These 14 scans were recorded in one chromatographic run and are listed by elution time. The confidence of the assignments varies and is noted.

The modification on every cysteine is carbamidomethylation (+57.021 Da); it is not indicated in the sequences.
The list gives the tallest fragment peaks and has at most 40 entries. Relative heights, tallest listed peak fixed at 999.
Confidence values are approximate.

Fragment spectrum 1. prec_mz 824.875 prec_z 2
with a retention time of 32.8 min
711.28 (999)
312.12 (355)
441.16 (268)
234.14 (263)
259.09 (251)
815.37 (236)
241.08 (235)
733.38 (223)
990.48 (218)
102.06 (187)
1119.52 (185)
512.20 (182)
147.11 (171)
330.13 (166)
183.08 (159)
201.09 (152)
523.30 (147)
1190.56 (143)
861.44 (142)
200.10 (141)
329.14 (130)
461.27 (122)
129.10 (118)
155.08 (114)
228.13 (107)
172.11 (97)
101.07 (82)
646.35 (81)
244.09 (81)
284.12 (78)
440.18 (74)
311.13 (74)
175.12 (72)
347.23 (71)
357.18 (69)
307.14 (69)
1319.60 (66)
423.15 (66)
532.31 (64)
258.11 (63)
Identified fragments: 147.11 y1 +K, 234.14 y2 +S, 347.23 y3 +L, 461.27 y4 +N, 532.31 y5 +A, 646.35 y6 +N, 733.38 y7 +S, 861.44 y8 +Q, 990.48 y9 +E, 1119.52 y10 +E, 1190.56 y11 +A, 1319.60 y12 +E, 200.10 b2 +QA, 329.14 b3 +E, 129.10 y1-H2O, 183.08 b2-NH3, 311.13 b3-H2O, 312.12 b3-NH3, 440.18 b4-H2O, 441.16 b4-NH3, 512.20 b5-NH3, 101.07 a1, 172.11 a2, 815.37 parent-H2O^2, 201.09 AE internal, 228.13 NL internal, 241.08 EE-H2O internal, 258.11 EQ internal, 259.09 EE internal, 330.13 AEE internal, 102.06 imm. E
Rank 1: QAEEAEEQSNANLSK via the M+1 peak
Estimated confidence: very likely, 90%
Organism: Homo sapiens | Residues the ladder does not order: Q1-A2

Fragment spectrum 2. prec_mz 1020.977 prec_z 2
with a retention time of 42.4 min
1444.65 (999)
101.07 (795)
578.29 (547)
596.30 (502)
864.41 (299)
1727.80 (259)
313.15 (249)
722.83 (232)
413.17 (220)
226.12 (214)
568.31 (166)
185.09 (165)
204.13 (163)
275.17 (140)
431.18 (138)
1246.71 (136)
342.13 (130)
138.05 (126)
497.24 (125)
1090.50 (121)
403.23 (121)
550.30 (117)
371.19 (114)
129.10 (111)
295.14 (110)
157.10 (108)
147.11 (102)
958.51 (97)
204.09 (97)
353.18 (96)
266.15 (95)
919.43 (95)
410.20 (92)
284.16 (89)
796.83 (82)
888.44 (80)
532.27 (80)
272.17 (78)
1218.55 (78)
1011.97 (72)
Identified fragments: 147.11 y1 +K, 204.13 y2 +G, 275.17 y3 +A, 403.23 y4 +Q, 532.27 y5 +E, 888.44 y8 +NEL, 1090.50 y10 +SD, 1218.55 y11 +Q, 1444.65 y13 +PE, 722.83 y13^2, 1727.80 y16 +PSV, 864.41 y16^2, 185.09 b2 +SP, 313.15 b3 +Q, 410.20 b4 +P, 497.24 b5 +S, 596.30 b6 +V, 129.10 y1-H2O, 919.43 y17-H2O^2, 295.14 b3-H2O, 578.29 b6-H2O, 157.10 a2, 568.31 a6, 1011.97 parent-NH3^2, 226.12 PQ internal, 266.15 PSV-H2O internal, 284.16 PSV internal, 353.18 LEQ-H2O internal, 371.19 LEQ internal, 101.07 imm. Q
Rank 1: SPQPSVPEQSDNELEQAGK via the M+1 peak
Estimated confidence: very likely, 90%
Organism: Homo sapiens | Residues the ladder does not order: S1-P2, P7-E8, S10-D11, N12-L14

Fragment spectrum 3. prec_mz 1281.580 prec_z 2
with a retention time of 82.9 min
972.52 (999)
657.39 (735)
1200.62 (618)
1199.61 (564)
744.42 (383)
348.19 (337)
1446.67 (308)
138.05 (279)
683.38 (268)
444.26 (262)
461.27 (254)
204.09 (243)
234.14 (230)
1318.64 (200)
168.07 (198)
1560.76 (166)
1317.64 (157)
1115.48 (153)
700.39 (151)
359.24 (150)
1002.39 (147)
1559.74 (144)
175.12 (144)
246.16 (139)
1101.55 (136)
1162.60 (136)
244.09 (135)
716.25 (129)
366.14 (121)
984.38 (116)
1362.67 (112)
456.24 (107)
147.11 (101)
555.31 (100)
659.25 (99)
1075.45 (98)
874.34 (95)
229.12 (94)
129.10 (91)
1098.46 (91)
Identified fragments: 147.11 y1 +K, 234.14 y2 +S, 348.19 y3 +N, 461.27 y4 +L, 657.39 y6 +PV, 744.42 y7 +S, 972.52 y9 +PM, 1101.55 y10 +E, 1317.64 y12 +DT, 1446.67 y13 +E, 1559.74 y14 +I, 229.12 b2 +ID, 659.25 b6, 874.34 b8 +NT, 1002.39 b9 +Q, 1115.48 b10 +I, 129.10 y1-H2O, 984.38 b9-H2O, 1098.46 b10-NH3, 244.09 EN internal, 1318.64 y12 isotope
Rank 1: IDEDGENTQIEDTEPMSPVLNSK via the M+1 peak
Estimated confidence: very likely, 90%
Organism: Homo sapiens | Residues the ladder does not order: I1-D2, E3-E6, N7-T8, D12-T13, P15-M16, P18-V19

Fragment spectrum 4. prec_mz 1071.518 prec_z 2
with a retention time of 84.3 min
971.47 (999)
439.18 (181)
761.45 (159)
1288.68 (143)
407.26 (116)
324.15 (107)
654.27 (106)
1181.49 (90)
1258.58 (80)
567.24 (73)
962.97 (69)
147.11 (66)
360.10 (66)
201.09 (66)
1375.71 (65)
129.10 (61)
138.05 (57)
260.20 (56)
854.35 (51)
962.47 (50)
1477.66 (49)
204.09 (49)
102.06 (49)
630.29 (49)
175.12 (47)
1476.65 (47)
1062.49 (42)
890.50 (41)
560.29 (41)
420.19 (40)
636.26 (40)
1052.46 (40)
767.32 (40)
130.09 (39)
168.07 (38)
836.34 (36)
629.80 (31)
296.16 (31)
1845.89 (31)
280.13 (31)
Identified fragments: 147.11 y1 +K, 260.20 y2 +L, 407.26 y3 +F, 761.45 y7, 890.50 y8 +E, 1288.68 y12, 1375.71 y13 +S, 971.47 y18^2, 201.09 b2 +EA, 767.32 b7, 854.35 b8 +S, 1052.46 b10 +PT, 129.10 y1-H2O, 130.09 y1-NH3, 962.47 y18-H2O^2, 962.97 y18-NH3^2, 280.13 b3-H2O, 836.34 b8-H2O, 102.06 a1, 324.15 PPE internal, 439.18 PPED internal, 567.24 PPEDQ internal, 654.27 PPEDQS internal
Rank 1: EAPPEDQSPTAEEPTGVFLK
Estimated confidence: very likely, 90%
Organism: Homo sapiens | Residues the ladder does not order: E1-A2, P3-Q7, P9-T10, A11-E12, P14-V17

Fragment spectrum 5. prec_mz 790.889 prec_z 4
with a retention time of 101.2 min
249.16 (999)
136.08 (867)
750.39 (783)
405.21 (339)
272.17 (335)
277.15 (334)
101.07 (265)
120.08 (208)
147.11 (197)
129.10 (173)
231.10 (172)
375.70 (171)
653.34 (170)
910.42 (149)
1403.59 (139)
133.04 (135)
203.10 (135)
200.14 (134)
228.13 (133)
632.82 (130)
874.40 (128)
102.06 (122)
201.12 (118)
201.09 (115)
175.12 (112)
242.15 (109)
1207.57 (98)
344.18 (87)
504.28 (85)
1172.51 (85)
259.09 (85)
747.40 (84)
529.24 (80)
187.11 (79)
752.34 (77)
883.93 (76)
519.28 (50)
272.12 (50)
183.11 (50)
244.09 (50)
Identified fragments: 147.11 y1 +K, 653.34 y6, 750.39 y7 +P, 375.70 y7^2, 910.42 y8 +C, 1172.51 y10 +DF, 1403.59 y13 +GSS, 277.15 b2 +YI, 405.21 b3 +Q, 504.28 b4 +V, 129.10 y1-H2O, 249.16 a2, 183.11 IS-H2O internal, 187.11 SV internal, 200.14 QV-CO internal, 201.12 IS internal, 228.13 QV internal, 242.15 IQ internal, 101.07 imm. Q, 120.08 imm. F, 133.04 imm. C(cam), 136.08 imm. Y
Rank 1: YIQVVYLHNNNISVVGSSDFCPPGHNTK via the M+1 peak
Estimated confidence: very likely, 90%
Organism: Homo sapiens | Residues the ladder does not order: Y1-I2, V5-V15, G16-S18, D19-F20, P23-T27

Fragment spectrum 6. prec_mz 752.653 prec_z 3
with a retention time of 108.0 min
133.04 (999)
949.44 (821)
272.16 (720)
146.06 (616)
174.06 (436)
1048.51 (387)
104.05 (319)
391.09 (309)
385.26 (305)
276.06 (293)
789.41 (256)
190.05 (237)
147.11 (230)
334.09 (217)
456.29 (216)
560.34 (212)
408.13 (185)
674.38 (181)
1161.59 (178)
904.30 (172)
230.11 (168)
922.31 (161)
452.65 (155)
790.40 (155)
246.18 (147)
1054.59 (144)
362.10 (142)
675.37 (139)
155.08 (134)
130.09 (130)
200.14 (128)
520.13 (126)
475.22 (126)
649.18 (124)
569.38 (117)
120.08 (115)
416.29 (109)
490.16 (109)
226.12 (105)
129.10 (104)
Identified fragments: 147.11 y1 +K, 246.18 y2 +V, 416.29 y4 +GL, 560.34 y6 +GS, 674.38 y7 +N, 789.41 y8 +D, 949.44 y9 +C, 475.22 y9^2, 1048.51 y10 +V, 1161.59 y11 +L, 174.06 b1 +(+42.01)-M, 334.09 b2 +C, 129.10 y1-H2O, 130.09 y1-NH3, 272.16 y6-NH3^2, 146.06 a1, 276.06 CD internal, 391.09 CDD internal, 520.13 CDDE internal, 104.05 imm. M, 133.04 imm. C(cam)
Rank 1: (+42.01)-MCDDEETTALVCDNGSGLVK
Estimated confidence: near certain, 99%
Organism: Homo sapiens | Residues the ladder does not order: D3-A9, G15-S16, G17-L18

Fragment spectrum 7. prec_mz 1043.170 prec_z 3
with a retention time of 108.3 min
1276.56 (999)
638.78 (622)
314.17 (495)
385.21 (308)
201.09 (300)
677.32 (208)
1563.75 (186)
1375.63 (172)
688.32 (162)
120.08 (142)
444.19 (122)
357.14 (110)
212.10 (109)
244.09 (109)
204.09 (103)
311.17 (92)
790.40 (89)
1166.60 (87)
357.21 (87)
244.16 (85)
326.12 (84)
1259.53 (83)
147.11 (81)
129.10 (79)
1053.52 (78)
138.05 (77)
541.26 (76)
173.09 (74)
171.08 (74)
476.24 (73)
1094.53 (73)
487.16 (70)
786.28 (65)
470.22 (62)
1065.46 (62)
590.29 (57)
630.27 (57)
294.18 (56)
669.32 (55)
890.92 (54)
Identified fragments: 147.11 y1 +K, 476.24 y5, 590.29 y6 +N, 677.32 y7 +S, 790.40 y8 +I, 1065.46 y10 +CD, 1276.56 y12 +PN, 638.78 y12^2, 1375.63 y13 +V, 688.32 y13^2, 201.09 b2 +AE, 314.17 b3 +L, 385.21 b4 +A, 1053.52 b11, 1166.60 b12 +L, 129.10 y1-H2O, 1259.53 y12-NH3, 630.27 y12-NH3^2, 173.09 a2, 357.21 a4, 212.10 PN internal, 311.17 PVN internal, 487.16 PNCD internal, 541.26 PVNTE internal
Rank 1: AELAPVNTEGALLDN(+0.98)GSVVPNCDISNGGSQK
Estimated confidence: toss-up, 55%
Alternative assignments: AELAPVNTEGALLDNGSVVPNCDISNGGSQK via the M+1 peak [long shot, 35%]
A deamidated peptide is hard to tell from a heavier isotope of the unmodified one.
Organism: Homo sapiens

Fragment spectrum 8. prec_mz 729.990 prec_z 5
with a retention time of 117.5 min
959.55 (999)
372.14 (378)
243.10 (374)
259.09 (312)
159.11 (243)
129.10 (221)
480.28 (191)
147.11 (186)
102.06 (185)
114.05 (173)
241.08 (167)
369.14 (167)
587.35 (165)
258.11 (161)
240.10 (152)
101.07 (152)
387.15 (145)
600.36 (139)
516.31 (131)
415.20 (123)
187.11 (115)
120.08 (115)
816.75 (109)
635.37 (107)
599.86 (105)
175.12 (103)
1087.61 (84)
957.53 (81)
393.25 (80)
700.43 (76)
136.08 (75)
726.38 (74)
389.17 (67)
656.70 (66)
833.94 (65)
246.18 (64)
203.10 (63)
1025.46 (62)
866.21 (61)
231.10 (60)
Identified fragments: 175.12 y1 +R, 516.31 y4 +IVE, 587.35 y5 +A, 700.43 y6 +L, 957.53 y8 +EQ, 599.86 y10^2 +LK, 656.70 y17^3, 187.11 b2 +SV, 816.75 b22^3, 159.11 a2, 726.38 parent-H2O^5, 101.07 imm. Q, 102.06 imm. E, 600.36 y10^2 isotope
Rank 1: SVQGQLKDTQLHLDDALRGQEDLKEQLAIVER
Estimated confidence: very likely, 90%
Organism: Homo sapiens | Residues the ladder does not order: S1-V2, Q3-D15, A16-D22, L23-K24, E25-Q26, I29-E31

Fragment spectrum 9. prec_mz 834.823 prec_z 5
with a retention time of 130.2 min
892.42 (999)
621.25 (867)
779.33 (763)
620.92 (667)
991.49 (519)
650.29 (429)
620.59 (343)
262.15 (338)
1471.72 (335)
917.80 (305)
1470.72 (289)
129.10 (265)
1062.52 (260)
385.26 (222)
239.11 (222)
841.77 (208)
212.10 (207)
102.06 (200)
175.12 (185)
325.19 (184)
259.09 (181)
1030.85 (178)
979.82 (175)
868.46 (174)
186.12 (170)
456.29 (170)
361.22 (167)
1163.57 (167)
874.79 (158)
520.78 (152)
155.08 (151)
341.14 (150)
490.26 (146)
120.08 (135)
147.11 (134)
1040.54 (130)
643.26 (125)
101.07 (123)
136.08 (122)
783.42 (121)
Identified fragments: 175.12 y1 +R, 262.15 y2 +S, 361.22 y3 +V, 490.26 y4 +E, 650.29 y5 +C, 779.33 y6 +E, 892.42 y7 +L, 991.49 y8 +V, 1062.52 y9 +A, 1163.57 y10 +T, 239.11 b2 +TH, 783.42 b7, 1040.54 b9 +KE, 520.78 b9^2, 259.09 EE internal, 101.07 imm. Q, 102.06 imm. E, 120.08 imm. F
Rank 1: THANLFVKEPPVEFTKPLEDQTVEEGATAVLECEVSR
Estimated confidence: very likely, 90%
Organism: Homo sapiens | Residues the ladder does not order: T1-H2, A3-V7, K8-E9, P10-A27

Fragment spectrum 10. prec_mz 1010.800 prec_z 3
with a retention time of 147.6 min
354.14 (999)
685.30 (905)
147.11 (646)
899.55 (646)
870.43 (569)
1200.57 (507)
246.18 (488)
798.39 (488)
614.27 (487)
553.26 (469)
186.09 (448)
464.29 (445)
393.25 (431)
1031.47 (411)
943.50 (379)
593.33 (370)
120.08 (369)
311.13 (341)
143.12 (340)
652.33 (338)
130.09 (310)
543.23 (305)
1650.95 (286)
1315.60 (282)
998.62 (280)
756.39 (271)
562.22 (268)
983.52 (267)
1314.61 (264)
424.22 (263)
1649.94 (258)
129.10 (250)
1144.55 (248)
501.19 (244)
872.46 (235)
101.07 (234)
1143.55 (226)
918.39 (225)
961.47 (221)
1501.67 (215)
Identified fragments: 147.11 y1 +K, 246.18 y2 +V, 393.25 y3 +F, 464.29 y4 +A, 593.33 y5 +E, 756.39 y6 +Y, 870.43 y7 +N, 983.52 y8 +I, 1143.55 y9 +C, 1200.57 y10 +G, 1314.61 y11 +N, 562.22 b5, 918.39 b8 +VEQ, 1031.47 b9 +L, 1144.55 b10 +L, 129.10 y1-H2O, 130.09 y1-NH3, 186.09 GQ internal, 101.07 imm. Q, 120.08 imm. F, 1315.60 y11 isotope
Rank 1: MTEAEVEQLLAGQEDANGCINYEAFVK via the M+1 peak
Estimated confidence: likely, 70%
Alternative assignments: MTEAEVEQLLAGQEDAN(+0.98)GCINYEAFVK [long shot, 20%]
Organism: Homo sapiens

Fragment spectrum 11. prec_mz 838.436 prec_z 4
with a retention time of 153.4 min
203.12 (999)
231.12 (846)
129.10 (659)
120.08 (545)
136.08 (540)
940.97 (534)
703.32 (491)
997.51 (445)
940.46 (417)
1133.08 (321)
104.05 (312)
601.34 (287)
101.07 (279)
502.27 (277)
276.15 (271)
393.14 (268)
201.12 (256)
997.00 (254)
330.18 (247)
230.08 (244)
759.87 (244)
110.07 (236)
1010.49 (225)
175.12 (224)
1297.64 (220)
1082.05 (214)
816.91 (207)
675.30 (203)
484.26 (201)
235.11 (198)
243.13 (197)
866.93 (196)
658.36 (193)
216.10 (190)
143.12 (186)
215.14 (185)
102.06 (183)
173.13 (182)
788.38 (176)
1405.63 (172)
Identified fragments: 276.15 y2 +EK, 1405.63 y13, 703.32 y13^2, 759.87 y14^2 +L, 866.93 y16^2 +TL, 940.46 y17^2 +F, 997.00 y18^2 +I, 1082.05 y20^2 +GI, 231.12 b2 +MV, 330.18 b3 +V, 502.27 b5 +TA, 601.34 b6 +V, 658.36 b7 +G, 129.10 y1-H2O, 484.26 b5-H2O, 203.12 a2, 173.13 VT-CO internal, 201.12 VT internal, 215.14 TL internal, 216.10 SQ internal, 101.07 imm. Q, 102.06 imm. E, 104.05 imm. M, 120.08 imm. F, 940.97 y17^2 isotope, 997.51 y18^2 isotope
Rank 1: MVVTAVGVNSQTGIIFTLLGAGGEEEEKKDEK via the M+1 peak
Estimated confidence: very likely, 85%
Organism: Homo sapiens | Residues the ladder does not order: M1-V2, T4-A5, V8-T12, G13-I14, T17-L18, G20-D30, E31-K32

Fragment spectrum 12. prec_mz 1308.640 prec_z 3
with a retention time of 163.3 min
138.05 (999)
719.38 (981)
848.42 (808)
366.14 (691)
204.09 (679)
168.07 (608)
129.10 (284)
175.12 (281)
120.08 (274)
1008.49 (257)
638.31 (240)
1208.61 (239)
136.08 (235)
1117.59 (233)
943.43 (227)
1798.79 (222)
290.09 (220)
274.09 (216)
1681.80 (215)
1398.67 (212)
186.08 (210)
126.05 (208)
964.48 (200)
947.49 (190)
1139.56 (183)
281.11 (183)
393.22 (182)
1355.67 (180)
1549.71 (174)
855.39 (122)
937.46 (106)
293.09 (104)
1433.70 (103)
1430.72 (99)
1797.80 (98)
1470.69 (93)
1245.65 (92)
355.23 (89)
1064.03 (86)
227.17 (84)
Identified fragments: 175.12 y1 +R, 393.22 y3 +FA, 719.38 y6 +PTQ, 848.42 y7 +E, 947.49 y8 +V, 1117.59 y10 +GL, 1245.65 y11 +Q, 964.48 y18^2, 120.08 imm. F, 136.08 imm. Y
Rank 1: ALCGFTEAAAQAAYLVGVSDPNSQAGQQGLVEPTQFAR via the M+1 peak
Estimated confidence: toss-up, 60%

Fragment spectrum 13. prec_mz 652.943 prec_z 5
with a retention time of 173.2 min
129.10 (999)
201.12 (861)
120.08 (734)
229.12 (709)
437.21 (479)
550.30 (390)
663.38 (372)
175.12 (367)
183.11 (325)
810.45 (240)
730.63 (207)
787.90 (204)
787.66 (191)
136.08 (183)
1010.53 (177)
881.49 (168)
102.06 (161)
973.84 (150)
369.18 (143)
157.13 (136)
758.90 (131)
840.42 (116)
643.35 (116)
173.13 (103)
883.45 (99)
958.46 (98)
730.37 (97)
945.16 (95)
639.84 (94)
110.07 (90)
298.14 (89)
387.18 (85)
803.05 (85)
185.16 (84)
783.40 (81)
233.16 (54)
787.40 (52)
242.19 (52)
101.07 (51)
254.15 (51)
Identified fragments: 175.12 y1 +R, 437.21 y3 +FD, 550.30 y4 +L, 663.38 y5 +L, 810.45 y6 +F, 881.49 y7 +A, 1010.53 y8 +E, 643.35 y10^2 +FK, 840.42 y20^3, 229.12 b2 +ID, 201.12 a2, 242.19 IK internal, 387.18 DLSA internal, 101.07 imm. Q, 102.06 imm. E, 120.08 imm. F
Rank 1: IDLSAIKIEFSKEQQDEFKEAFLLFDR via the M+1 peak
Estimated confidence: very likely, 85%
Organism: Homo sapiens | Residues the ladder does not order: I1-D2, L3-K7, I8-E17, F18-K19, F25-D26

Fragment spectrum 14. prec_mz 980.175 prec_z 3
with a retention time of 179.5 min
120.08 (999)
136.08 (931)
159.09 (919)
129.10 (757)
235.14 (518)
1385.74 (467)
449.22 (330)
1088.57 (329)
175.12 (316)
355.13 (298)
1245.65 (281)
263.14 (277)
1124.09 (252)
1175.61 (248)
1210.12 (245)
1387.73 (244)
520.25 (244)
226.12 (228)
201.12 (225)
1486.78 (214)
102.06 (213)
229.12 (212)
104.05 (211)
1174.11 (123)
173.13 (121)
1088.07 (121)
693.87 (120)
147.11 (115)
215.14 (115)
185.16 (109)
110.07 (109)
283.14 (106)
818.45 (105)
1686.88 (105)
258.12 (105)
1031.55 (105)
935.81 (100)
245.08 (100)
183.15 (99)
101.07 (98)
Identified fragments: 175.12 y1 +R, 818.45 y7, 1175.61 y10 +EID, 1385.74 y12 +PI, 1486.78 y13 +T, 1686.88 y15 +SI, 1031.55 y18^2 +VFQ(+0.98), 1088.57 y20^2 +GG, 1124.09 y21^2 +A, 1210.12 y23^2 +AT, 1245.65 y24^2 +A, 263.14 b2 +YV, 449.22 b3 +W, 520.25 b4 +A, 235.14 a2, 173.13 SI-CO internal, 201.12 SI internal, 215.14 IT internal, 229.12 ID internal, 258.12 WA internal, 102.06 imm. E, 104.05 imm. M, 120.08 imm. F, 136.08 imm. Y, 159.09 imm. W
Rank 1: YVWAATAGGVFQ(+0.98)SITPIEIDMIVGKDR
Estimated confidence: very likely, 90%
Organism: Homo sapiens | Residues the ladder does not order: Y1-V2, A5-T6, V10-Q12, S13-I14, P16-I17, E18-D20, M21-D26

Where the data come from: The specimen is from Homo sapiens. Experimental condition: method: strong cation exchange fractionation; extract: strong cation exchange peptide fraction; fraction: SCX fraction 2. The digest was prepared with trypsin. Peptide fragmentation: HCD.